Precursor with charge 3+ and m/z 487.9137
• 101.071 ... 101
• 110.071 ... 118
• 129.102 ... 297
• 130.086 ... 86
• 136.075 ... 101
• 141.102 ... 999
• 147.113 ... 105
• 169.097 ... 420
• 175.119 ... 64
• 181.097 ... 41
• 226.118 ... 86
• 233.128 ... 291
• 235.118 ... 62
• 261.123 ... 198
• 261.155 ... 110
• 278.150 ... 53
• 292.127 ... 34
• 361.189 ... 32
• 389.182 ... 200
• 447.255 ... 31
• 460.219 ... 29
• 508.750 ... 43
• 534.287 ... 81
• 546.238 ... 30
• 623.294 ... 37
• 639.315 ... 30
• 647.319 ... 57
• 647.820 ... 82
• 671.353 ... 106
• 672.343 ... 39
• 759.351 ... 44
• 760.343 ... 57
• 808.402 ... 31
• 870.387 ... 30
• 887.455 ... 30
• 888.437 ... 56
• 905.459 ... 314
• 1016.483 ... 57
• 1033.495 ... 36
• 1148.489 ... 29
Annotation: {"y1 +K": 147.113, "y2 +N": 261.155, "y4 +SV": 447.255, "y5 +S": 534.287, "y6 +H": 671.353, "y7 +H": 808.402, "y8 +P": 905.459, "y11^2 +PYQ": 647.319, "b2 +PA": 169.097, "y1-H2O": 129.102, "y1-NH3": 130.086, "y8-H2O": 887.455, "y8-NH3": 888.437, "y9-NH3": 1016.483, "y9-NH3^2": 508.750, "a2": 141.102, "internal-QP": 226.118, "internal-PY-CO": 233.128, "internal-PH": 235.118, "internal-PY": 261.123, "internal-YQ": 292.127, "internal-PYQ": 389.182, "internal-APYQ": 460.219, "internal-PHHSS": 546.238, "internal-PYQPH": 623.294, "Q immonium": 101.071, "H immonium": 110.071, "Y immonium": 136.075, "y11^2+i": 647.820}
ID: PAPYQPHHSSVNK
Confidence in the match: 99%
PTMs: none
Theoretical neutral mass: 1460.7161 Da
Precursor error: +2.2 ppm
Bonds covered: 8 of 12
Order not fixed by the main ion series: P1-A2, P3-Q5, S10-V11

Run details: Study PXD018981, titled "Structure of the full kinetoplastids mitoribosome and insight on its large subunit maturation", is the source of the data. Species in the dataset: Leishmania tarentolae and Trypanosoma cruzi cruzi. The proteins were cleaved with trypsin. Fragmentation: HCD; instrument: Q Exactive.